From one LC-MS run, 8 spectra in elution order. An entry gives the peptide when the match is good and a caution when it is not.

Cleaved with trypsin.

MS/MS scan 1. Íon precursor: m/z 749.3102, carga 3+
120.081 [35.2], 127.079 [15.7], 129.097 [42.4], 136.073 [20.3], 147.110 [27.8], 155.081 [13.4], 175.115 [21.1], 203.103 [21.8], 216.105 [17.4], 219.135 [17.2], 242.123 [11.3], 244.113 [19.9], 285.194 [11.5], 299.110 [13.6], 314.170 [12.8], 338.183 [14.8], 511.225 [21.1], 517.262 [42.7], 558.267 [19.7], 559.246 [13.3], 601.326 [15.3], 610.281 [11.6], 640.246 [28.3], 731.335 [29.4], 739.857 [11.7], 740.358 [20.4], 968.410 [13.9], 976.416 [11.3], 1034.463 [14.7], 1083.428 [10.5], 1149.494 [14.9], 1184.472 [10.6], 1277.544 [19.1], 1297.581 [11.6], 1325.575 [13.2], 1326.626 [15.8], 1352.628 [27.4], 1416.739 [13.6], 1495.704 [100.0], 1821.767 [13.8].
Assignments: 120.08 -> imm(F), 147.11 -> y1, 610.28 -> y5, 968.41 -> y8, 1083.43 -> y9, 1184.47 -> y10, 1277.54 -> b10, 1821.77 -> y15
Matches:
1. FM[+15.9949]EYHISHTDENDGENYK as its M+1 isotope	85%
2. another sequence or form	15%
Chemical formula: C96H133N25O36S
Share of listed intensity explained: 17%
Precursor neutral mass: 2244.909 Da (M+1 peak)

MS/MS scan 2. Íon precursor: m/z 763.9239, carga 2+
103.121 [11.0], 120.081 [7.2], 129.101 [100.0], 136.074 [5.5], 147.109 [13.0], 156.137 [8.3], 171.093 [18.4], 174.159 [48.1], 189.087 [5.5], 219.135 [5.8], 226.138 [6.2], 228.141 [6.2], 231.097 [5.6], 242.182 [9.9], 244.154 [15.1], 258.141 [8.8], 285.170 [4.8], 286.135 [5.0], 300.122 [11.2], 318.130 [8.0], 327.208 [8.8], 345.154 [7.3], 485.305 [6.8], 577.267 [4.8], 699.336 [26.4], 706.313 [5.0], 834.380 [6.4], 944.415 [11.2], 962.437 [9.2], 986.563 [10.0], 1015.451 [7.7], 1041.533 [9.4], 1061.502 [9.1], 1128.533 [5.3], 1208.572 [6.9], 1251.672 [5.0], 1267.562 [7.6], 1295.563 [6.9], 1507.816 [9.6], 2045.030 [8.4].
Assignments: 120.08 -> imm(F), 129.10 -> y1-H2O, 258.14 -> y2-NH3, 485.31 -> y4, 986.56 -> y9, 1041.53 -> b10, 1251.67 -> b12
Matches:
1. KPAENPIFGSPLQK as its M+1 isotope	60%
2. another sequence or form	40%
Precursor neutral mass: 1525.833 Da (M+1 peak)

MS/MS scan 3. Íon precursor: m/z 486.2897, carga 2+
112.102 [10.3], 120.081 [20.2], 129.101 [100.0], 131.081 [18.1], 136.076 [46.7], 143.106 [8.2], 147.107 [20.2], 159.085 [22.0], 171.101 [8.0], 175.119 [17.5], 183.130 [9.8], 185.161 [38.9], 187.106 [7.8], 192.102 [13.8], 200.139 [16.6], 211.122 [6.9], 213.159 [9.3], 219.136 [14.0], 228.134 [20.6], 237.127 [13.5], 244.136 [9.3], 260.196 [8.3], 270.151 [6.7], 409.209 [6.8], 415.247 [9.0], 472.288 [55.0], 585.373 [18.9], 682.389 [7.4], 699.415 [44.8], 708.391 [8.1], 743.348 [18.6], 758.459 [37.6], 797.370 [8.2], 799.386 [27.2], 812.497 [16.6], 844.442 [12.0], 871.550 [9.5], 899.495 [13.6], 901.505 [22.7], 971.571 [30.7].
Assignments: 131.08 -> a2, 175.12 -> y1, 228.13 -> y4-NH3++, 472.29 -> y4, 585.37 -> y5, 682.39 -> y6-NH3, 699.42 -> y6, 812.50 -> y7
Matches:
1. SALNLPISR as its M+1 isotope	99%
Chemical formula: C42H75N13O13
Share of listed intensity explained: 25%
Precursor neutral mass: 970.565 Da (M+1 peak)

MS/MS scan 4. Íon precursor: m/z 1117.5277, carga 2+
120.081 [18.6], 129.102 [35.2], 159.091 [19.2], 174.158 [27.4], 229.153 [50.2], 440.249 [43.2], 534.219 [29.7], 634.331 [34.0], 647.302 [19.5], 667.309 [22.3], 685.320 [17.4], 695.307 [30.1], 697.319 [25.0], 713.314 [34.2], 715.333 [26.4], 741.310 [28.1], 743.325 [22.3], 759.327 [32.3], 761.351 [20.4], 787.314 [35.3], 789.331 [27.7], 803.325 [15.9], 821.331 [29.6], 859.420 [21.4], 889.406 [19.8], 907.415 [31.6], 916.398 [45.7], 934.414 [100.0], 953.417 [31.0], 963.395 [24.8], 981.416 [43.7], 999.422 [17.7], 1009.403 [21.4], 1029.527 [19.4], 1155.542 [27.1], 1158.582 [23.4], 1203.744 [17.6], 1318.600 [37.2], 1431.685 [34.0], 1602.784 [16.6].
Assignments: 159.09 -> imm(W), 685.32 -> y12-NH3++, 743.33 -> y6-H2O, 761.35 -> y6, 1602.78 -> y14
Matches:
1. DSLWQSENLEAVVDEDVQR as its M+2 isotope	45%
2. another sequence or form	55%
Precursor neutral mass: 2233.041 Da (M+2 peak)

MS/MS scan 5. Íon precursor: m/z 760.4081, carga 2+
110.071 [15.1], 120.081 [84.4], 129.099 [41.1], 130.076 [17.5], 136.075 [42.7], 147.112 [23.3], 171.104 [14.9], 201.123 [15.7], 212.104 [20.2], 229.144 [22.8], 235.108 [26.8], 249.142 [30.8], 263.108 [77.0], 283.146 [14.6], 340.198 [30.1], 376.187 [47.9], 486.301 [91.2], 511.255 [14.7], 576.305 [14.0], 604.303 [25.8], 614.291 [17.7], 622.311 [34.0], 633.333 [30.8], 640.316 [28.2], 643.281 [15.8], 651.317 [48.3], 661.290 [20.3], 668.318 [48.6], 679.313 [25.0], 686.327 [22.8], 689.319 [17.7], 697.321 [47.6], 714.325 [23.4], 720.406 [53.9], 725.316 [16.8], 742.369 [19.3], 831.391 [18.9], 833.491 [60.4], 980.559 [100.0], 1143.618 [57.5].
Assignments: 120.08 -> imm(F), 136.08 -> imm(Y), 147.11 -> y1, 201.12 -> int LS, 212.10 -> int PN, 235.11 -> a2, 263.11 -> b2, 340.20 -> int PNK, 376.19 -> b3, 486.30 -> y4, 511.26 -> int YFLS, 668.32 -> b5-H2O, 686.33 -> b5, 720.41 -> y6, 833.49 -> y7, 980.56 -> y8, 1143.62 -> y9
Matches:
1. FDLYFLSFPNKK as its M+1 isotope	99%
Chemical formula: C76H107N15O18
Share of listed intensity explained: 59%
Precursor neutral mass: 1518.802 Da (M+1 peak)

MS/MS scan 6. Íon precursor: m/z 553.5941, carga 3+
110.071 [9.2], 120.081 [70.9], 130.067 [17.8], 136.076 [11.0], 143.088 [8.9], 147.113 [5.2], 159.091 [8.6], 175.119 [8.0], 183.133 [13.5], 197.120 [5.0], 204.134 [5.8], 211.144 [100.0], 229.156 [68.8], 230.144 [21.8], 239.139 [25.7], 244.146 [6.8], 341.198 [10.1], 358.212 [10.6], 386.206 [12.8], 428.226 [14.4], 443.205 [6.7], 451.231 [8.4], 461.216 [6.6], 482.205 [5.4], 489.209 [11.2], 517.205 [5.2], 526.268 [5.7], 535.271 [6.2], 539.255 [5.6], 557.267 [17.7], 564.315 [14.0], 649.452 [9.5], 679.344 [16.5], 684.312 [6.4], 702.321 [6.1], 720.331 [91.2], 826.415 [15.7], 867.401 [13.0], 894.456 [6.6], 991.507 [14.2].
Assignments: 120.08 -> imm(F), 159.09 -> imm(W), 175.12 -> y1, 451.23 -> y3, 564.32 -> y4, 679.34 -> y5, 720.33 -> y11-H2O++, 826.42 -> y6
Matches:
1. AQSEWTQFDIFER as its M+2 isotope	85%
2. another sequence or form	15%
Chemical formula: C75H105N19O24
Share of listed intensity explained: 33%
Precursor neutral mass: 1657.760 Da (M+2 peak)

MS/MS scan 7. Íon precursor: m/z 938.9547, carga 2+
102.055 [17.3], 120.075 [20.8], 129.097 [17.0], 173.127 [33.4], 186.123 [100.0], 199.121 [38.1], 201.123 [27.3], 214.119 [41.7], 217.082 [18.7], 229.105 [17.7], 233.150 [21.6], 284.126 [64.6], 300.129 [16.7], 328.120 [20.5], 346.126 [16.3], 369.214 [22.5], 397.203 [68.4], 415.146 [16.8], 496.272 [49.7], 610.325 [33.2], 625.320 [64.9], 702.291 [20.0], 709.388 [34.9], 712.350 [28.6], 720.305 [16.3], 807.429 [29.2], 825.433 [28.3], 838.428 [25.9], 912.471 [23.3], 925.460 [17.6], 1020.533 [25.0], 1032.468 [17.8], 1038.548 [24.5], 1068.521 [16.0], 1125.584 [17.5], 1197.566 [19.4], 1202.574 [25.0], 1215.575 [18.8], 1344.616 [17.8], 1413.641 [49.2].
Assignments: 102.06 -> a1, 186.12 -> y2-H2O, 720.31 -> y7
Matches:
1. EQDPFALLLEESENGGK as its M+1 isotope	50%
2. TPSQKVDM[+15.9949]QEDRSALR	5%
3. another sequence or form	45%
Precursor neutral mass: 1875.895 Da (M+1 peak)

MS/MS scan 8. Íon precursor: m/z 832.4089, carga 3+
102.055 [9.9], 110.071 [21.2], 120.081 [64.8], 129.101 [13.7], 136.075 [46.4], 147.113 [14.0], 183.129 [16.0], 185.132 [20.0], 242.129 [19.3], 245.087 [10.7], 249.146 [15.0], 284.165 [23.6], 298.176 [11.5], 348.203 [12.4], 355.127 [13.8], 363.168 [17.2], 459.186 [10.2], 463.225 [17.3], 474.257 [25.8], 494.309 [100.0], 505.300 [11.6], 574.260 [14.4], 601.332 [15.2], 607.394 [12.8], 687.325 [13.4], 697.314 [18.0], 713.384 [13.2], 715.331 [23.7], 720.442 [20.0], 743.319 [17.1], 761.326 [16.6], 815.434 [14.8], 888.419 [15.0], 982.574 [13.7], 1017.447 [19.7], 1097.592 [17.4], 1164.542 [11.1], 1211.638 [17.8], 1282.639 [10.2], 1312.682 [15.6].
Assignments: 102.06 -> imm(E), 110.07 -> imm(H), 120.08 -> imm(F), 129.10 -> y1-H2O, 136.08 -> imm(Y), 147.11 -> y1, 348.20 -> int PLH, 363.17 -> b3, 494.31 -> y4, 574.26 -> b5-NH3, 607.39 -> y5, 888.42 -> b8-H2O, 982.57 -> y8, 1017.45 -> b9-H2O, 1097.59 -> y9, 1211.64 -> y10, 1312.68 -> y11
Matches:
1. QAYIDSLDEFTNDFDLIPLHK as its M+1 isotope	90%
Chemical formula: C114H168N26O37
Share of listed intensity explained: 54%
Precursor neutral mass: 2494.205 Da (M+1 peak)